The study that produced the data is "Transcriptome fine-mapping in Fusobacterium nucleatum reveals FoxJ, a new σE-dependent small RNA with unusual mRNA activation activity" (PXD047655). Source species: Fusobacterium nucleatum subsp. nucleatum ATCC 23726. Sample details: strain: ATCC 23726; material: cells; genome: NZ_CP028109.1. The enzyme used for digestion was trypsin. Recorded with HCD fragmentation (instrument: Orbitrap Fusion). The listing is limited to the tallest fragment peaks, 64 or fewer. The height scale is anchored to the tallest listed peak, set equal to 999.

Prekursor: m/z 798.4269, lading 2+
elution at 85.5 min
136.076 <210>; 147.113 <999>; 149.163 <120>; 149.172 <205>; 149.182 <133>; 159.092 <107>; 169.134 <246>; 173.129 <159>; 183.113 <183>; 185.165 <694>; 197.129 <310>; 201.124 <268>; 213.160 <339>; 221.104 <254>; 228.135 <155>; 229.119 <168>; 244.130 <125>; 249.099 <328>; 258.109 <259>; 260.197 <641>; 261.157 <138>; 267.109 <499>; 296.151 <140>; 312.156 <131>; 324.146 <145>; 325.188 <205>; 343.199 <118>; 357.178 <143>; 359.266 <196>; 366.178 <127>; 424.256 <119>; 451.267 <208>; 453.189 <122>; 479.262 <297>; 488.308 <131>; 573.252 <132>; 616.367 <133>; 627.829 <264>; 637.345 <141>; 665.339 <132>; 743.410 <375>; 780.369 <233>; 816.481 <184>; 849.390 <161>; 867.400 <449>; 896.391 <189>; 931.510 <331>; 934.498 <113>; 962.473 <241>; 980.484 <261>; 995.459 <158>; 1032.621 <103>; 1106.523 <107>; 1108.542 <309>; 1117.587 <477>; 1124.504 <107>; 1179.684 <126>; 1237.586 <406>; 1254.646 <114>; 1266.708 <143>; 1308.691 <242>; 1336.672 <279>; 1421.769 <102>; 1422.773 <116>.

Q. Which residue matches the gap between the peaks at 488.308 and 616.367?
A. For a gap of 128.059, the match is glutamine (Q), with residue mass 128.059.

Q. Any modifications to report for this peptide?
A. No, there is none to report.

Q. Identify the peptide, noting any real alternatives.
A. IVEHWDSIQEVIK (secure, 99%)

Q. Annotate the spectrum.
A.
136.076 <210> none; 147.113 <999> y1; 149.163 <120> none; 149.172 <205> none; 149.182 <133> none; 159.092 <107> W immonium; 169.134 <246> none; 173.129 <159> internal SI-CO; 183.113 <183> internal SI-H2O; 185.165 <694> a2; 197.129 <310> none; 201.124 <268> internal SI; 213.160 <339> b2; 221.104 <254> none; 228.135 <155> none; 229.119 <168> internal VE; 244.130 <125> none; 249.099 <328> internal EH-H2O; 258.109 <259> internal QE; 260.197 <641> y2; 261.157 <138> none; 267.109 <499> internal EH; 296.151 <140> internal HW-CO; 312.156 <131> none; 324.146 <145> internal HW; 325.188 <205> none; 343.199 <118> none; 357.178 <143> internal QEV; 359.266 <196> y3; 366.178 <127> internal VEH; 424.256 <119> none; 451.267 <208> a4; 453.189 <122> internal EHW; 479.262 <297> b4; 488.308 <131> y4; 573.252 <132> none; 616.367 <133> y5; 627.829 <264> y10++; 637.345 <141> a5; 665.339 <132> b5; 743.410 <375> none; 780.369 <233> b6; 816.481 <184> y7; 849.390 <161> b7-H2O; 867.400 <449> b7; 896.391 <189> none; 931.510 <331> y8; 934.498 <113> none; 962.473 <241> b8-H2O; 980.484 <261> b8; 995.459 <158> none; 1032.621 <103> none; 1106.523 <107> none; 1108.542 <309> b9; 1117.587 <477> y9; 1124.504 <107> none; 1179.684 <126> none; 1237.586 <406> b10; 1254.646 <114> y10; 1266.708 <143> none; 1308.691 <242> none; 1336.672 <279> none; 1421.769 <102> none; 1422.773 <116> none.

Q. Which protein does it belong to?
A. SnoaL-like polyketide cyclase (HMPREF0397_0535, D5RBF0), residues 108 to 120.